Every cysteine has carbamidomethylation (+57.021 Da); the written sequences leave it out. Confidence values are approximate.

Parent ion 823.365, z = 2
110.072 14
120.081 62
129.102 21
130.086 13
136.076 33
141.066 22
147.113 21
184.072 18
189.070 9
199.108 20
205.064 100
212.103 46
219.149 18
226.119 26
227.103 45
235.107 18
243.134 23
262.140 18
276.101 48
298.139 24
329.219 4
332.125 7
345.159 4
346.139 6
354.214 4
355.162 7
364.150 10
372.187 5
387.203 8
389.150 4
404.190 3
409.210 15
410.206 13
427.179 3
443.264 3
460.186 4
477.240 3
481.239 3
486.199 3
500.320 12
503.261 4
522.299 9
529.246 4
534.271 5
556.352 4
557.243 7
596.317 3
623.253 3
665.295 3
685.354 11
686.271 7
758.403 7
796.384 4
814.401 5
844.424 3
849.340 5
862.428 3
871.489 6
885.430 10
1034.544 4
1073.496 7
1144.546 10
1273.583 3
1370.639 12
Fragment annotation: immonium F (120.081), y1-H2O (129.102), y1-NH3 (130.086), immonium Y (136.076), b2-CH4SO (141.066), y1 (147.113), int(GM) (189.070), int(PE-CO) (199.108), b2 (205.064), b3-CH4SO (212.103), int(GAP) (226.119), int(PE) (227.103), y2 (262.140), b3 (276.101), int(APE) (298.139), int(MAE) (332.125), int(AEY-H2O) (346.139), int(GAPE) (355.162), int(AEY) (364.150), int(EAGM) (389.150), y3 (409.210), int(PEAGM) (486.199), y4 (522.299), int(PEAGMA) (557.243), y5 (685.354), y6-H2O (796.384), y6 (814.401), y7 (885.430), y9 (1073.496), y10 (1144.546), y11 (1273.583), y12 (1370.639)
Proposed peptide: M(ox)GAPEAGMAEYLFDK (confidence 99%)
PTMs: oxidation on M1 | Molecular formula: C72H108N16O24S2 | Calculated monoisotopic mass: 1644.7164 Da | Share of listed intensity explained: 74% | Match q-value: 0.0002 | Protein: Ferritin heavy chain (Fth1, P09528) | Residues the ladder does not order: M1-G2, G7-M8

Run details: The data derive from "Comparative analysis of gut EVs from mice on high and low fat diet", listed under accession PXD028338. Biological source: Mus musculus. Sample details: material: small intestine-derived extracellular vesicles; treatment: high-fat diet; extract: ultracentrifugation and sucrose cushion EV pellet. The enzyme used for digestion was trypsin. MS used: Q Exactive HF.